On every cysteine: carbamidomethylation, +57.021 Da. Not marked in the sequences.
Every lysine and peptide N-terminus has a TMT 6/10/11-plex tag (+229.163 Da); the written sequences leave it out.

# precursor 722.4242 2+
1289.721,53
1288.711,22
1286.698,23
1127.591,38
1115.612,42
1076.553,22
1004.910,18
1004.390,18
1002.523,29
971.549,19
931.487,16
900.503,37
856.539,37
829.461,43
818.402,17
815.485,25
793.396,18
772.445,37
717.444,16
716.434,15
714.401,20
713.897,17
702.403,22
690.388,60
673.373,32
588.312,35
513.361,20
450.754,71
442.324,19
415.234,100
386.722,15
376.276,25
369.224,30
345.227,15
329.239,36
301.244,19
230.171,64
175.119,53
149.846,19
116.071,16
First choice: VLALTEPQTSR
Assignment confidence: confident, 99%
Mods: only the fixed ones
Elemental formula: C60[13C]4H111N16[15N]O20
Calculated monoisotopic mass: 1442.8296 Da
Bond coverage: 6 of 10
Measured neutral mass: 1442.834 Da
Order not shown by the fragments: T5-E6, P7-S10
Fragment ions: y1 +R 175.119; y5 588.312; y7 +TE 818.402; y8 +L 931.487; y9 +A 1002.523; y10 +L 1115.612; b1 +V 329.239; b2 +L 442.324; b3 +A 513.361; b6 +LTE 856.539; a1 301.244; whole tag 230.171

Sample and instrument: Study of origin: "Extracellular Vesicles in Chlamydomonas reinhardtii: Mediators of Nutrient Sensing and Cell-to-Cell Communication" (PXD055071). The analysed material came from Chlamydomonas reinhardtii. Sample details: material: extracellular vesicles from culture medium. Digestion of the proteins employed trypsin. Fragment spectra were generated by HCD and measured on Orbitrap Fusion.